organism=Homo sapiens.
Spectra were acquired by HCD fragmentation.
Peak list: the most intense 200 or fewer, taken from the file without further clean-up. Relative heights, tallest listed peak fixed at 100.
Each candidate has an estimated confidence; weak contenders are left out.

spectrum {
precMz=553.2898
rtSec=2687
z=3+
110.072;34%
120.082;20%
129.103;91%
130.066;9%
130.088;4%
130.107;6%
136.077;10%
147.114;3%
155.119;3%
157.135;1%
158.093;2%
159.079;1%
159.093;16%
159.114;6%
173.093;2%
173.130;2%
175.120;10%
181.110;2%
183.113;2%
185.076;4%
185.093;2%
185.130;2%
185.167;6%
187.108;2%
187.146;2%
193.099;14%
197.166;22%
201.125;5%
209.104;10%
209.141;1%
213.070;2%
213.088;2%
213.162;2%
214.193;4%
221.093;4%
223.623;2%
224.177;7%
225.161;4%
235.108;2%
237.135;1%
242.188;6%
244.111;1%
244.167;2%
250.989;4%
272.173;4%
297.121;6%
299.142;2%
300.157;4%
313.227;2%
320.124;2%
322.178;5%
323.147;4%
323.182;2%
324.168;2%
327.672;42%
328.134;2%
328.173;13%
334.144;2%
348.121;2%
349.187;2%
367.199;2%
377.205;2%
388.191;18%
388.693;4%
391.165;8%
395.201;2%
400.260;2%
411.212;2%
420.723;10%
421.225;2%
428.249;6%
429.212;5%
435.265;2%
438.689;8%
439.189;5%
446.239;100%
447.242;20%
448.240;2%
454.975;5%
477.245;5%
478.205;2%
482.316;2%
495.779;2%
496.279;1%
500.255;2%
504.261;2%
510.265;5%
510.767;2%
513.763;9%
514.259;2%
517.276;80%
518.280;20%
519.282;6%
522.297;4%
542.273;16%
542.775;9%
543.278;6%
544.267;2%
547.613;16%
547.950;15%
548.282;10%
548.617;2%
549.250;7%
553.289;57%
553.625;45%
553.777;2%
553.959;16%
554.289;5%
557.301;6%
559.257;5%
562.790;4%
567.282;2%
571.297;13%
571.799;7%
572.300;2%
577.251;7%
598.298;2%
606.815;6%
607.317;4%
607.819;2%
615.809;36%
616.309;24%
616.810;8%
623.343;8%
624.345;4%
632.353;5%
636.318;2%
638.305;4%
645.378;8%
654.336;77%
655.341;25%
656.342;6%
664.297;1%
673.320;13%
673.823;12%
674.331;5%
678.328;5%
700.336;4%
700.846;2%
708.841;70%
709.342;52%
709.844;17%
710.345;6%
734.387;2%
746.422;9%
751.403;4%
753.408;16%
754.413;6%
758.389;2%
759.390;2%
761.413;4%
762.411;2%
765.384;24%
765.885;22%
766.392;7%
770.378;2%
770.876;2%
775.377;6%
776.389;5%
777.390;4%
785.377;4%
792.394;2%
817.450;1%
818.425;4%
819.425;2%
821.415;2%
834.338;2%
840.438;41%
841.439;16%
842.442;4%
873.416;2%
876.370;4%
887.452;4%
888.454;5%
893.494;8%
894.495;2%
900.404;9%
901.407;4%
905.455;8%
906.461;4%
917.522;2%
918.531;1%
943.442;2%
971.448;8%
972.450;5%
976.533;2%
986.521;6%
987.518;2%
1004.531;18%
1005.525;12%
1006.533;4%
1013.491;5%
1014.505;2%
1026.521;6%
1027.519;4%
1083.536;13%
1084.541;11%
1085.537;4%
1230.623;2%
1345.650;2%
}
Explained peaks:
m/z 175.120: y1 +R
m/z 349.187: y3 +SS
m/z 446.239: y4 +P
m/z 223.623: y4(2+)
m/z 517.276: y5 +A
m/z 654.336: y6 +H
m/z 327.672: y6(2+)
m/z 753.408: y7 +V
m/z 377.205: y7(2+)
m/z 840.438: y8 +S
m/z 420.723: y8(2+)
m/z 1026.521: y9 +W
m/z 513.763: y9(2+)
m/z 1083.536: y10 +G
m/z 542.273: y10(2+)
m/z 615.809: y11(2+) +F
m/z 673.320: y12(2+) +D
m/z 708.841: y13(2+) +A
m/z 765.384: y14(2+) +I
m/z 242.188: b2 +KI
m/z 313.227: b3 +A
m/z 428.249: b4 +D
m/z 818.425: b7 +FGW
m/z 905.455: b8 +S
m/z 1004.531: b9 +V
m/z 571.297: b10(2+) +H
m/z 606.815: b11(2+) +A
m/z 158.093: y1-17
m/z 429.212: y4-17
m/z 500.255: y5-17
m/z 224.177: b2-18
m/z 225.161: b2-17
m/z 887.452: b8-18
m/z 986.521: b9-18
m/z 562.790: b10-17(2+)
m/z 598.298: b11-17(2+)
m/z 214.193: a2
m/z 400.260: a4
m/z 976.533: a9
m/z 547.613: precursor-17(3+)
m/z 553.289: precursor(3+)
m/z 157.135: internal-IA-28
m/z 159.114: internal-SV-28
m/z 181.110: internal-HA-28
m/z 185.093: internal-PS
m/z 185.130: internal-IA
m/z 187.108: internal-SV
m/z 209.104: internal-HA
m/z 209.141: internal-VH-28
m/z 237.135: internal-VH
m/z 244.111: internal-GW
m/z 300.157: internal-IAD
m/z 320.124: internal-DFG
m/z 324.168: internal-SVH
m/z 334.144: internal-ADF
m/z 391.165: internal-ADFG
m/z 110.072: imm(H)
m/z 120.082: imm(F)
m/z 159.093: imm(W)
m/z 328.173: y6(2+) iso1
m/z 421.225: y8(2+) iso1
m/z 447.242: y4 iso1
m/z 518.280: y5 iso1
m/z 519.282: y5 iso2
m/z 542.775: y10(2+) iso1
m/z 543.278: y10(2+) iso2
m/z 547.950: precursor-17(3+) iso1
m/z 548.282: precursor-17(3+) iso2
m/z 548.617: precursor-17(3+) iso3
m/z 553.625: precursor(3+) iso1
m/z 553.959: precursor(3+) iso2
m/z 554.289: precursor(3+) iso3
m/z 571.799: b10(2+) iso1
m/z 572.300: b10(2+) iso2
m/z 607.317: b11(2+) iso1
m/z 607.819: b11(2+) iso2
m/z 616.309: y11(2+) iso1
m/z 616.810: y11(2+) iso2
m/z 655.341: y6 iso1
m/z 656.342: y6 iso2
m/z 673.823: y12(2+) iso1
m/z 709.342: y13(2+) iso1
m/z 709.844: y13(2+) iso2
m/z 710.345: y13(2+) iso3
m/z 754.413: y7 iso1
m/z 765.885: y14(2+) iso1
m/z 766.392: y14(2+) iso2
m/z 819.425: b7 iso1
m/z 841.439: y8 iso1
m/z 842.442: y8 iso2
m/z 888.454: b8-18 iso1
m/z 906.461: b8 iso1
m/z 987.518: b9-18 iso1
m/z 1027.519: y9 iso1
m/z 1084.541: y10 iso1
m/z 1085.537: y10 iso2
Top candidate: KIADFGWSVHAPSSR (99%)
PTMs: none | Intensity explained: 72% | Backbone bonds with an ion: 13 of 14 | Organism: Homo sapiens